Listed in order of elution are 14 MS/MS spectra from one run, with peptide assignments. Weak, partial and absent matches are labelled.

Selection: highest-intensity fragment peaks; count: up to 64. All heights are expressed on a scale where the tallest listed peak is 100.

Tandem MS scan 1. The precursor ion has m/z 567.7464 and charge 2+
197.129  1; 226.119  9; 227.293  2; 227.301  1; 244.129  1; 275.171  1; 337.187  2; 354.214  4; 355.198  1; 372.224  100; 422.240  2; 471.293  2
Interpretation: unidentified

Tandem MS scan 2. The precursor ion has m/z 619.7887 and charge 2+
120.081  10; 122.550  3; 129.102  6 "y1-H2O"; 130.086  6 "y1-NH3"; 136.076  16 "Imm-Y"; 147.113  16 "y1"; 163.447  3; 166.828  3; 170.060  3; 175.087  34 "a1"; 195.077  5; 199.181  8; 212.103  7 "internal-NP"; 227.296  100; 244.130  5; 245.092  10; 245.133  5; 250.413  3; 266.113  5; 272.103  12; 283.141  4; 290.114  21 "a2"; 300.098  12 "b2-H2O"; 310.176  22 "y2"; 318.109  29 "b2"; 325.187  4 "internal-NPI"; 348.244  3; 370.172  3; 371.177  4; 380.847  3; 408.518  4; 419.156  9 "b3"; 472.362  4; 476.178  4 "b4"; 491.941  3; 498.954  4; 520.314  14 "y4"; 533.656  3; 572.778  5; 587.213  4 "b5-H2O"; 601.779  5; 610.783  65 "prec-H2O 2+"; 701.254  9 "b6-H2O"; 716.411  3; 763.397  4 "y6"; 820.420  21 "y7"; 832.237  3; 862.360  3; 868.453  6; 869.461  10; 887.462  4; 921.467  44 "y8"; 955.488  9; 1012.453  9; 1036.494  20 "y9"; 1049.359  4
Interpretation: W[Oxidation]DTGENPIYK
How sure: probable
Modifications: oxidation on W1 | Precursor mass error: +1.1 ppm | Intensity explained: 57% | Bonds covered: 7 of 9 | Protein match: Integrin beta-1 (ITGB1, P05556)

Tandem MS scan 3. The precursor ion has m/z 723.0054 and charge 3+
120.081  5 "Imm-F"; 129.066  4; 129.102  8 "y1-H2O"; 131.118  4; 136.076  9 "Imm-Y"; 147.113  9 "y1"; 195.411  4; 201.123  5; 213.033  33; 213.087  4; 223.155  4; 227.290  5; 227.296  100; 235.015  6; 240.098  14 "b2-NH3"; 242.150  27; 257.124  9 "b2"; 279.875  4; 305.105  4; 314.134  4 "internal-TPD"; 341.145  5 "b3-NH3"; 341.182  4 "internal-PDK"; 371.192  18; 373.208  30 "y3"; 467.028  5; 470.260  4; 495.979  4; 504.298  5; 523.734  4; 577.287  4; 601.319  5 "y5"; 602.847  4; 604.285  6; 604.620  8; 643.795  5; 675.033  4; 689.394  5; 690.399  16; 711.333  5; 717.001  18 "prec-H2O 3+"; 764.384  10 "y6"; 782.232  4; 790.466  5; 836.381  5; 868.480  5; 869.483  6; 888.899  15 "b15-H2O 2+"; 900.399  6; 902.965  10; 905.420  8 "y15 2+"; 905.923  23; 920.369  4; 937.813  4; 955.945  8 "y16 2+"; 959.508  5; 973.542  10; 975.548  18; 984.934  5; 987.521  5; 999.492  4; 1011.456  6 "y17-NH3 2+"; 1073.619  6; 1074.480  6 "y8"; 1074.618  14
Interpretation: QQTPDKPSPNM[Dioxidation]FYIDPEK
How sure: uncertain

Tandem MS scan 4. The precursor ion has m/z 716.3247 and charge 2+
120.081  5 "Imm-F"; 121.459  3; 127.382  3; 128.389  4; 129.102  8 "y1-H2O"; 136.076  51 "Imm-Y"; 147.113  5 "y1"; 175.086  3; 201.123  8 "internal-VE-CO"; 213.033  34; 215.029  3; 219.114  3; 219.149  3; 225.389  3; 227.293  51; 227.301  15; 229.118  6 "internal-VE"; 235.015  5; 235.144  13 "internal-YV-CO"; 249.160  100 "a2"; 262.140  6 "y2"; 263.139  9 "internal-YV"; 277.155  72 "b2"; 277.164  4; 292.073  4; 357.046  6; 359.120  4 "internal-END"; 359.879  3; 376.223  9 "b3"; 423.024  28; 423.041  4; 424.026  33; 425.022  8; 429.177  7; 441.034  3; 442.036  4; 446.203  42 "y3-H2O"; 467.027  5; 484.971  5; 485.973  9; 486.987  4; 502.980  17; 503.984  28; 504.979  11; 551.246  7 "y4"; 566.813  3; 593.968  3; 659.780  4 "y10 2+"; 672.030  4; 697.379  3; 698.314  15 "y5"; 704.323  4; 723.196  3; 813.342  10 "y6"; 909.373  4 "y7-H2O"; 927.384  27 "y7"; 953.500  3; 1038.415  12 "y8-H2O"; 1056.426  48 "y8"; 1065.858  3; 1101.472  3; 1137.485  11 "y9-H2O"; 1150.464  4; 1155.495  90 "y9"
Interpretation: IYVENDFSW[Oxidation]DK
How sure: favoured

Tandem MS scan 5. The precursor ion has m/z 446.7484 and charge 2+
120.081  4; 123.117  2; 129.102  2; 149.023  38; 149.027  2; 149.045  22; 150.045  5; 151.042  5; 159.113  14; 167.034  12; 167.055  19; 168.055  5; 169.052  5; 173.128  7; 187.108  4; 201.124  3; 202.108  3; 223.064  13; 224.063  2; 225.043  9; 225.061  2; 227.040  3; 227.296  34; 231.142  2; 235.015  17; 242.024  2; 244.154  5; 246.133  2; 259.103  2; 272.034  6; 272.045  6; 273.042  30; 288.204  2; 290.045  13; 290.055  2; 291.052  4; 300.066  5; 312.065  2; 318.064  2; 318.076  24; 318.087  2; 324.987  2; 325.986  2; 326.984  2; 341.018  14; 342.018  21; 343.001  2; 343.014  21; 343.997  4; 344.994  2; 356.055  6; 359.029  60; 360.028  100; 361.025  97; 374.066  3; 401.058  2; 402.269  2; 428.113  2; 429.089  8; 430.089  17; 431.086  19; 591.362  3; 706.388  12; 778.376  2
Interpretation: no reliable match

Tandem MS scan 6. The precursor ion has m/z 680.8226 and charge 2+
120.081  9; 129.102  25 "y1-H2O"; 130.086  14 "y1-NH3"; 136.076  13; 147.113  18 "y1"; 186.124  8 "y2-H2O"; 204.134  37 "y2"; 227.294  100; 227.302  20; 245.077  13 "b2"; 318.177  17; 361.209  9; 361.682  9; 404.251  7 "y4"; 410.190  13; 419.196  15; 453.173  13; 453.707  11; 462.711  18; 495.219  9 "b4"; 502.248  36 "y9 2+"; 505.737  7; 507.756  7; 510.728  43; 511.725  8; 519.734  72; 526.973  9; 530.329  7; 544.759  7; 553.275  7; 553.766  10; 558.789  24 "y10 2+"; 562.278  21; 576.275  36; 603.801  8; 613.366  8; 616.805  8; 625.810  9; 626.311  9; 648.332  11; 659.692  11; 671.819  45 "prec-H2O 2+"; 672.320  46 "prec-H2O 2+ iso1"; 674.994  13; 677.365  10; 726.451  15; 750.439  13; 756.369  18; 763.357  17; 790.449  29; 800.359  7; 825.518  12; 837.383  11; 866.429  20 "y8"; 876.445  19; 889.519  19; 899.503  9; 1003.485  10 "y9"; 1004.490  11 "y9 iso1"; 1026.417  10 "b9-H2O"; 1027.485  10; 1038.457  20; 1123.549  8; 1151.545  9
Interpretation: EDLHDM[Dioxidation]LASLGK
How sure: probable
Modifications: dioxidation on M6 | Precursor mass error: -2.5 ppm | Intensity explained: 30% | Bonds covered: 6 of 11

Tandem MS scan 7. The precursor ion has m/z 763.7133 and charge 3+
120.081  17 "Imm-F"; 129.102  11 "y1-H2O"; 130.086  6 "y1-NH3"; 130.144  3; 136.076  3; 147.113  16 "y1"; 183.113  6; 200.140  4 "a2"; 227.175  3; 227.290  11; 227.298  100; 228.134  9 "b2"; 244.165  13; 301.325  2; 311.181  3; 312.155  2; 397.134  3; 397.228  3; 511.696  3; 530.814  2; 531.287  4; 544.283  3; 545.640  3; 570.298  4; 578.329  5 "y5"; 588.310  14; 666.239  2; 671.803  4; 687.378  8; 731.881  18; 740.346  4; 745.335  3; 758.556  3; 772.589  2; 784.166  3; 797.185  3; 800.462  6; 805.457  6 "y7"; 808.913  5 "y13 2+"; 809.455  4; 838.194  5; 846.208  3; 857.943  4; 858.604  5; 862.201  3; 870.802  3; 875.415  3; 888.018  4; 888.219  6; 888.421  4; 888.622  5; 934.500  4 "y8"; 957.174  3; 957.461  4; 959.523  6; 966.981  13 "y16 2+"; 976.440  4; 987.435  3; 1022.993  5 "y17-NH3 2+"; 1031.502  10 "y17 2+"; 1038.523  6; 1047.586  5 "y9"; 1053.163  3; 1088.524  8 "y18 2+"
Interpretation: INESTQNW[Trp->Kynurenin]HQLENIGNFIK
How sure: probable
Modifications: oxidation to kynurenine on W8 | Precursor mass error: -0.2 ppm | Intensity explained: 28% | Bonds covered: 9 of 18 | Protein match: Calponin-1 (CNN1, P51911)

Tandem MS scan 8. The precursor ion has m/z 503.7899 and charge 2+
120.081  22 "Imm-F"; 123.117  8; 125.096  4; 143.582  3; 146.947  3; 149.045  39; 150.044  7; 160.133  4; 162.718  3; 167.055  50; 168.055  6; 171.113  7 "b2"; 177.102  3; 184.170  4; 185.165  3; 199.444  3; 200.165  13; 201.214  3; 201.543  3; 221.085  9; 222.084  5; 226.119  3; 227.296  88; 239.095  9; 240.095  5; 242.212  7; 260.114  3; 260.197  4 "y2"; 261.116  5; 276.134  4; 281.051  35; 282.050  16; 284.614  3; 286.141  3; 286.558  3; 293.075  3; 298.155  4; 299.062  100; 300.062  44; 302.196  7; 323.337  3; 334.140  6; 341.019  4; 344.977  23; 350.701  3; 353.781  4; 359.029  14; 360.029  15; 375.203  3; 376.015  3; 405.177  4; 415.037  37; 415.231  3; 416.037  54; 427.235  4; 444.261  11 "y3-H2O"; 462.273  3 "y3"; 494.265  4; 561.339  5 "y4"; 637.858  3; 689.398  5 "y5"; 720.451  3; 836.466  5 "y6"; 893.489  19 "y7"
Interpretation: LGFQVW[Oxidation]LK
How sure: uncertain

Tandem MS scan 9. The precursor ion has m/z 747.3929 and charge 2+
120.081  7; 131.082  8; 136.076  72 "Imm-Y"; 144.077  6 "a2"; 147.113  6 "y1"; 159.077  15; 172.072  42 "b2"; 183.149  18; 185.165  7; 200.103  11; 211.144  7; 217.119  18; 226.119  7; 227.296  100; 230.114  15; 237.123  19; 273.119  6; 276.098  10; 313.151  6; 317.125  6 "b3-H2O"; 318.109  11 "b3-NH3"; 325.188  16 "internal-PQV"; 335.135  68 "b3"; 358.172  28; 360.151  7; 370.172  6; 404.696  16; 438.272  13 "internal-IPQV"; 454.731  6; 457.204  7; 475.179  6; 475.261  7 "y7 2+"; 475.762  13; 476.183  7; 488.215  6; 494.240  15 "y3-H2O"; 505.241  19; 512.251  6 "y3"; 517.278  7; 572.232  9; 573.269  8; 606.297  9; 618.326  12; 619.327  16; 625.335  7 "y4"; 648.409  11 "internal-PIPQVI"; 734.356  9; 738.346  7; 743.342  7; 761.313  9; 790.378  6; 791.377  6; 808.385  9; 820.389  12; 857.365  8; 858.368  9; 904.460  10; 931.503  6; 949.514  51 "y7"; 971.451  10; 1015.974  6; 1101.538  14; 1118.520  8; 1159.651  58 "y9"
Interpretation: NGYPIPQVIW[Oxidation]YK
How sure: favoured

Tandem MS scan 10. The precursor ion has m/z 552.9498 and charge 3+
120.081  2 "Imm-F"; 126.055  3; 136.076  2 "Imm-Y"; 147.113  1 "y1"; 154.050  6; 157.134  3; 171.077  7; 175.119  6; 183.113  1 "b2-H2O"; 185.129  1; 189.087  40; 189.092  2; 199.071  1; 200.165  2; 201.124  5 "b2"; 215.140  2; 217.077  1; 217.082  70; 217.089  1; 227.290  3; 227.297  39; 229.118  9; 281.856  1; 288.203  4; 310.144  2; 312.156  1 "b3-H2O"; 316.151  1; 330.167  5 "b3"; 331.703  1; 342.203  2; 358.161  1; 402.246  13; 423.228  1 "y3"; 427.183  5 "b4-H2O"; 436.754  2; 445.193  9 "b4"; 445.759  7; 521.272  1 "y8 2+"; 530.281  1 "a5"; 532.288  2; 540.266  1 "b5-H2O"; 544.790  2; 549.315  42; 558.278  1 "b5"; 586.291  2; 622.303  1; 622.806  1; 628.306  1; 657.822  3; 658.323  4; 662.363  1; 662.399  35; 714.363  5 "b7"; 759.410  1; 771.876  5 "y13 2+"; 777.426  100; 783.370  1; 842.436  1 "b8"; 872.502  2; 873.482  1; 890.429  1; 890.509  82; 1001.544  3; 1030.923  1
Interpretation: LSEDLGVQEYVEFK isolated at M+1
How sure: probable
Modifications: none | Intensity explained: 8% | Bonds covered: 10 of 13 | Protein match: GDP-Man:Man(3)GlcNAc(2)-PP-Dol alpha-1,2-mannosyltransferase (ALG11, Q2TAA5)

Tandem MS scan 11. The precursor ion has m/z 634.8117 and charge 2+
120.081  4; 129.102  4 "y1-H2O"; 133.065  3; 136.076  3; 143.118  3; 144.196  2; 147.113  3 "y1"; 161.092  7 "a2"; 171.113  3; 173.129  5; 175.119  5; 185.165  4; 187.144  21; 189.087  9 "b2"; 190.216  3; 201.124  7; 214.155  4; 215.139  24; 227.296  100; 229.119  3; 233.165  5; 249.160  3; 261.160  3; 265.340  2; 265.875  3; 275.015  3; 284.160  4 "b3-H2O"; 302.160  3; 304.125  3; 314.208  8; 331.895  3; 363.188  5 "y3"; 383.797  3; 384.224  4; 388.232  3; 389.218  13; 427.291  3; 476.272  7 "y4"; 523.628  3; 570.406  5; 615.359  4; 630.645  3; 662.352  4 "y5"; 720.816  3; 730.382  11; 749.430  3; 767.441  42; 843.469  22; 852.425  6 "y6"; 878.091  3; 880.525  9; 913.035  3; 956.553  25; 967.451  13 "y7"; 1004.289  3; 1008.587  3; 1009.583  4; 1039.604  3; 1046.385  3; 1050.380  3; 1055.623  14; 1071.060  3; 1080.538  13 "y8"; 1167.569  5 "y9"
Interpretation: TSLDW[Trp->Kynurenin]WITDK
How sure: probable
Modifications: oxidation to kynurenine on W5 | Precursor mass error: +0.3 ppm | Intensity explained: 16% | Bonds covered: 8 of 9 | Protein match: Lysosome membrane protein 2 (SCARB2, Q14108)

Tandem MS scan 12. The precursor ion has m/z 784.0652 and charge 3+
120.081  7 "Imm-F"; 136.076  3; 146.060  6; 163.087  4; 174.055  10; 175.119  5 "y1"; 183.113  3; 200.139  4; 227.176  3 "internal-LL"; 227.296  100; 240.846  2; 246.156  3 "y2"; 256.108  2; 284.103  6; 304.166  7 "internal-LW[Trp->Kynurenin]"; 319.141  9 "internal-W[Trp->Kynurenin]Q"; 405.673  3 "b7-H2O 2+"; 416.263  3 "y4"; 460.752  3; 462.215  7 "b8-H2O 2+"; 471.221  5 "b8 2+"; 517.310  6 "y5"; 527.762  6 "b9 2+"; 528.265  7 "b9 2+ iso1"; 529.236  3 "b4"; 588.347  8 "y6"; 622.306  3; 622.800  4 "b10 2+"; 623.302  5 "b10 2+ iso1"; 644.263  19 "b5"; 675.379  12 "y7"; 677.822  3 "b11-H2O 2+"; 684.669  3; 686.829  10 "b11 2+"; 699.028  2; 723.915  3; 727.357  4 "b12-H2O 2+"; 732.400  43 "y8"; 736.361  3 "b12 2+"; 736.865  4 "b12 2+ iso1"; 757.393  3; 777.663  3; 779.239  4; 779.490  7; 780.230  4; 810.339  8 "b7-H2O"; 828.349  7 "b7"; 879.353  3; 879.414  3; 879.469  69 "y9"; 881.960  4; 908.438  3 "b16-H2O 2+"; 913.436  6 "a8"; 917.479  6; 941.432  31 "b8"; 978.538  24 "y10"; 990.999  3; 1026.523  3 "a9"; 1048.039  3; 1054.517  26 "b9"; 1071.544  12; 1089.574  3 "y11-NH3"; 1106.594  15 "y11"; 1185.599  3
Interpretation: NREEDPSLLW[Trp->Kynurenin]QVFGSATGLAR
How sure: probable
Modifications: oxidation to kynurenine on W10 | Precursor mass error: +1.0 ppm | Intensity explained: 64% | Bonds covered: 15 of 20 | Protein match: Voltage-dependent calcium channel subunit alpha-2/delta-1 (CACNA2D1, P54289)

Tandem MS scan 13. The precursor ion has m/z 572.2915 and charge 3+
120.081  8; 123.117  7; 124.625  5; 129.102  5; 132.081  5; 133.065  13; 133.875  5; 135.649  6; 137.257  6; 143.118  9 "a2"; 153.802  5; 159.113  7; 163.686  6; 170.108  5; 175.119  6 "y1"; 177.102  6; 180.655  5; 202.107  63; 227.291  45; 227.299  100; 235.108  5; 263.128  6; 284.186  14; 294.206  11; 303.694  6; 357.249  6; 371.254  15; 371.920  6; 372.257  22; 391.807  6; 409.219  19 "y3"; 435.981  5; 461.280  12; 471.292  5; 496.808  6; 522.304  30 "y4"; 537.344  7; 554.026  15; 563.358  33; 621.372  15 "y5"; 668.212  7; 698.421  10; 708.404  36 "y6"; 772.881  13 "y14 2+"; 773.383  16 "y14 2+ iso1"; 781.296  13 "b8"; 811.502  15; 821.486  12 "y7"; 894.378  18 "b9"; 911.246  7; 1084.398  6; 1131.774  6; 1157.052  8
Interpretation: GLGTDEDAIISVLAYR, carrying a sodium ion in place of a proton (+21.982 Da) at an undetermined site
How sure: probable
Protein match: Annexin A4 (ANXA4, P09525)

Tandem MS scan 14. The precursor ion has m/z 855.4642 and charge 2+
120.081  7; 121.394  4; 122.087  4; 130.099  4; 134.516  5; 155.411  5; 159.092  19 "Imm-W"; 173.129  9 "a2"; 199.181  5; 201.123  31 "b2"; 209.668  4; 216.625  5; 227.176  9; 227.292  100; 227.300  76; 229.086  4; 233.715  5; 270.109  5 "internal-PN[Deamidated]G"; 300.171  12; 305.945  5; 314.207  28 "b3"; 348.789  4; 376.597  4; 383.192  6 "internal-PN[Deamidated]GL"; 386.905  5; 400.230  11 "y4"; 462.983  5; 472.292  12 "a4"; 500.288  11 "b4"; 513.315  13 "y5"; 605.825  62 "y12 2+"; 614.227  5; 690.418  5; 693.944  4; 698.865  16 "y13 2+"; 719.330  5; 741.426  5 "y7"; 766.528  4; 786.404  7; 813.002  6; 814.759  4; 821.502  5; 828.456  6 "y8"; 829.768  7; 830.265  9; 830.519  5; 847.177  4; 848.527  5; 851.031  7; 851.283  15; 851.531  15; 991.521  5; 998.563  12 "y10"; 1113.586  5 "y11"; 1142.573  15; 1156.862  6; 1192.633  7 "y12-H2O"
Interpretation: TVLWPN[Deamidated]GLSLDIPAGR
How sure: secure
Modifications: deamidation on N6 | Precursor mass error: -0.6 ppm | Intensity explained: 39% | Bonds covered: 9 of 15 | Protein match: Prolow-density lipoprotein receptor-related protein 1 (LRP1, Q07954)

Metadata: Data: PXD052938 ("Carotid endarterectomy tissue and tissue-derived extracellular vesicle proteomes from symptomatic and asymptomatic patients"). Species: Homo sapiens. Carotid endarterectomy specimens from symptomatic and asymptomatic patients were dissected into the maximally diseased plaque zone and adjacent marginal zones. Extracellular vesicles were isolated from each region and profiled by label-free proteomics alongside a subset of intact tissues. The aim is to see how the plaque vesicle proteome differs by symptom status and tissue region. Digestion protease: trypsin. Spectra from Orbitrap Exploris 480, fragmentation method HCD.